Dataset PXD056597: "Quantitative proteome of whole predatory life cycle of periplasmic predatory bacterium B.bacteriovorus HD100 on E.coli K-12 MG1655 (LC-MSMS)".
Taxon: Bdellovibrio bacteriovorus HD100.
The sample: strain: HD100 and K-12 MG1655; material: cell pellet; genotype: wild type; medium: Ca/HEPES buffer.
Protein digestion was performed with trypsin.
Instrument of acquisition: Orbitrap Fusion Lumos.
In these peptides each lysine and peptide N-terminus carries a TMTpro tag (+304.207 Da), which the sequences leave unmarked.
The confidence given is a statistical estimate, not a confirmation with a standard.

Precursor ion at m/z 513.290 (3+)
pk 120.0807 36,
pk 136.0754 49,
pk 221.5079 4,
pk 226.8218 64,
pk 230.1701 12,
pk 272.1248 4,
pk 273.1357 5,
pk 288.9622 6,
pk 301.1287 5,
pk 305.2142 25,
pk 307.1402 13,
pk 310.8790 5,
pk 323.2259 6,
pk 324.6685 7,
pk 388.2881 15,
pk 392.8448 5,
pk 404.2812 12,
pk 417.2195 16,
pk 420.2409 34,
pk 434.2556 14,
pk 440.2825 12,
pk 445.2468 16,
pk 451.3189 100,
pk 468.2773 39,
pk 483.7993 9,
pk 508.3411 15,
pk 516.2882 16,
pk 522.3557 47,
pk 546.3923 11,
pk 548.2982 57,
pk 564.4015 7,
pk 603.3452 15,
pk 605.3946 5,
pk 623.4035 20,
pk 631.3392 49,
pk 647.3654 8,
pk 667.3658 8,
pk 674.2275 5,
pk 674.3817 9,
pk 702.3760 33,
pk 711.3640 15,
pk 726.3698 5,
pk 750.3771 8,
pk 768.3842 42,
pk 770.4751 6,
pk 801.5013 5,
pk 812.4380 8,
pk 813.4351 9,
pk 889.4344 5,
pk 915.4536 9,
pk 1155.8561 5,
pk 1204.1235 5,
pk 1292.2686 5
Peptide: DQYGFTAK
Reliability: 99%
Could also be: none in contention
Molecular formula: C58[13C]14H110N12[15N]4O20 | Theoretical neutral mass: 1536.8433 Da | Cleavages seen: 7 of 7 | Source protein: Aspartate carbamoyltransferase (pyrB, Q6MPJ8) | Location: 235-242 | Measured neutral mass: 1536.848 Da
Fragment annotation:
  451.32 y(1)
  522.36 y(2)
  623.40 y(3)
  770.48 y(4)
  420.24 b(1)
  548.30 b(2)
  711.36 b(3)
  768.38 b(4)
  915.45 b(5)
  605.39 y(3)-H2O
  750.38 b(4)-H2O
  120.08 Imm-F
  136.08 Imm-Y
  305.21 tag ion